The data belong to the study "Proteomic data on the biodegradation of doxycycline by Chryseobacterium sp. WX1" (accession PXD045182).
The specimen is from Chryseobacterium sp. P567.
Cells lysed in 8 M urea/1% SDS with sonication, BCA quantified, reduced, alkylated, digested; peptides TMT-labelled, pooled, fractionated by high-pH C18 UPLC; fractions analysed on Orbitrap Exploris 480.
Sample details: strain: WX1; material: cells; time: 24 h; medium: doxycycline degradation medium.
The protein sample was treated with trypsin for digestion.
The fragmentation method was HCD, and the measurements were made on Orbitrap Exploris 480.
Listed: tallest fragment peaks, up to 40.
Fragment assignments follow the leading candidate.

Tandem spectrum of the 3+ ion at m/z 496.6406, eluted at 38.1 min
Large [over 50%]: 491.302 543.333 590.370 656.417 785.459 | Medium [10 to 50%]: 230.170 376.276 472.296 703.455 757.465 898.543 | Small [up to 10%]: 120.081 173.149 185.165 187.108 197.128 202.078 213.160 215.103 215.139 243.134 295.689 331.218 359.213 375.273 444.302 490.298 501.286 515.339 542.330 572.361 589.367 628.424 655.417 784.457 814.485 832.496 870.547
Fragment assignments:
376.276 y1
491.302 y2
590.370 y3
295.689 y3²⁺
703.455 y4
832.496 y5
359.213 b1
472.296 b2
543.333 b3
656.417 b4
785.459 b5
898.543 b6
572.361 y3-H2O
814.485 y5-H2O
331.218 a1
444.302 a2
515.339 a3
628.424 a4
757.465 a5
870.547 a6
185.165 int IV-CO
187.108 int VD-CO
213.160 int IV
215.103 int VD
215.139 int IE-CO
243.134 int IE
230.170 cleaved tag
Proposed sequence: (+229.16)-ELAIEIVDK(+229.16) (0.99)
Calculated mass: 1486.9012 Da; Precursor error: -0.9 ppm; Bonds covered: 8 of 8; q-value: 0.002; Protein match: Ribose 5-phosphate isomerase B (rpiB, A0AAD0YU03); Protein positions: 115-123; Order not shown by the fragments: none